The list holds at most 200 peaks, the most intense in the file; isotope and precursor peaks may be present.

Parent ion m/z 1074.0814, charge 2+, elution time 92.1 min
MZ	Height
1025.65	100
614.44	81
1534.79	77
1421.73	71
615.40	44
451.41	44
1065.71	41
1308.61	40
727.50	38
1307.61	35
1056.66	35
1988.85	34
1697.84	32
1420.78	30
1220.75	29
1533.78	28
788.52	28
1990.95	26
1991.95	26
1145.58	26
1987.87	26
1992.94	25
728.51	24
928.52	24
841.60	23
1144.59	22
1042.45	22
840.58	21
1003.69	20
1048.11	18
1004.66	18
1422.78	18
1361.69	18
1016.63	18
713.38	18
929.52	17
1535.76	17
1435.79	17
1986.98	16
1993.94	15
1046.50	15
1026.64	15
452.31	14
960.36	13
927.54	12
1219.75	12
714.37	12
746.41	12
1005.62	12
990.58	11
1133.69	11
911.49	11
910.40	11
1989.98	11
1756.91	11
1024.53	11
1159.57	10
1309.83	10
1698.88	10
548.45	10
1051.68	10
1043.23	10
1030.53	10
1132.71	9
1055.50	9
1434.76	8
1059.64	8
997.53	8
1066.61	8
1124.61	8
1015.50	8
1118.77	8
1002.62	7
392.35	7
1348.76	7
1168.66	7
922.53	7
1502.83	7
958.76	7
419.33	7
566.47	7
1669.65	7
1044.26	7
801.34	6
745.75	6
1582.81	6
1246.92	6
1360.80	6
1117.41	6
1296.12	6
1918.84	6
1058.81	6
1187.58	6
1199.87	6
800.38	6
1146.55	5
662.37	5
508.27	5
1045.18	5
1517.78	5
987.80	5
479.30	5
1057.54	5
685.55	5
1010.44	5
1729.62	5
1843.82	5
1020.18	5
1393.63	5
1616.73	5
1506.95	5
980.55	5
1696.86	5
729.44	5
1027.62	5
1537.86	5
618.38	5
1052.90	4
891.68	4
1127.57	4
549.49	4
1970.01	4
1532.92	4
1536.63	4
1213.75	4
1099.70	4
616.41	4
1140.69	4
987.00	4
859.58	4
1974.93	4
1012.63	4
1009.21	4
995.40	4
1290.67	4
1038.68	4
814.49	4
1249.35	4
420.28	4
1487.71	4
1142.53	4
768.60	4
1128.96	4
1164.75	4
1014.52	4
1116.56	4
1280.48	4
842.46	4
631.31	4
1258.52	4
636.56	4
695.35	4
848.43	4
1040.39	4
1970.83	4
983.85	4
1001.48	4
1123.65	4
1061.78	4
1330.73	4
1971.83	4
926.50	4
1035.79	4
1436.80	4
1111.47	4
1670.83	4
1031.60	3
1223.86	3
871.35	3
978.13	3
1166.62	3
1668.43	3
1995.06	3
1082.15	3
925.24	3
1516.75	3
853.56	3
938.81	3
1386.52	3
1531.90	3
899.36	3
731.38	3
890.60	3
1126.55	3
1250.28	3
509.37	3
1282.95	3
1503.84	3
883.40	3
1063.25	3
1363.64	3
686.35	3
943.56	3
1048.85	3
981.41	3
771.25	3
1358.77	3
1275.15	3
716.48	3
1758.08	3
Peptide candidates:
1. (+304.21)-SSSFSQSEYLIYK(+304.21) (prob. 0.99)
Modified residues: a TMTpro tag on the N-terminus and a TMTpro tag on K13; Calculated mass: 2146.1443 Da; Share of listed intensity explained: 23%; Cleavages seen: 11 of 12; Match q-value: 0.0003
Assigned peaks: 392.35 b1, 451.41 y1, 452.31 y1 13C, 479.30 b2, 548.45 b3-H2O, 549.49 b3-H2O 13C, 614.44 y2, 695.35 b4-H2O, 713.38 b4, 727.50 y3, 800.38 b5, 840.58 y4, 911.49 b6-NH3, 928.52 b6, 929.52 b6 13C, 997.53 b7-H2O, 1003.69 y5, 1015.50 b7, 1126.55 b8-H2O, 1127.57 b8-NH3, 1132.71 y6, 1144.59 b8, 1219.75 y7, 1290.67 b9-NH3, 1307.61 b9, 1330.73 y8-NH3, 1420.78 b10, 1434.76 y9, 1516.75 b11-NH3, 1533.78 b11, 1696.86 b12

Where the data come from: Organism of origin: Rattus norvegicus. Experimental condition: material: neurointermediate lobe of pituitary; strain: Sprague Dawley; fraction: 12. The proteins were cleaved with trypsin. Fragment spectra were generated by CID and measured on Orbitrap Fusion Lumos. Low-resolution MS/MS; allow 0.5 m/z on fragment masses.